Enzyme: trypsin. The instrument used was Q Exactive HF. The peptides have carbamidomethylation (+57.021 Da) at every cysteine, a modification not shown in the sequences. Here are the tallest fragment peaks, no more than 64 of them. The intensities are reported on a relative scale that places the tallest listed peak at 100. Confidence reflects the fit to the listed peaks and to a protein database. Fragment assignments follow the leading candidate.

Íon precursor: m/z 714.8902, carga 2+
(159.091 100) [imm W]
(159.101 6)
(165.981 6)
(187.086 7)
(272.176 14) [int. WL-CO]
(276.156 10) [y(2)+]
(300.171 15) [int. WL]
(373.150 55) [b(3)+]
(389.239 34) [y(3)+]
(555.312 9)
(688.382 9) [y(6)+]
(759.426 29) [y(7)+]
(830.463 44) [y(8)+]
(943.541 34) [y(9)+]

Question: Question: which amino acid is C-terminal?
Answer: K, lysine.

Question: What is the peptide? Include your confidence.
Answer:
* GEWLLAAADILEK | secure

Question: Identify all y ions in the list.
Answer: y2, y3, y6, y7, y8 and y9.

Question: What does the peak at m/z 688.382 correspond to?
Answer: The peak at m/z 688.382 comes from y(6)+, that is, the last 6 residues (ADILEK), charge 1+.

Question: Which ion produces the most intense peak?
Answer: m/z 159.091 is labelled imm W, which refers to the immonium ion of tryptophan.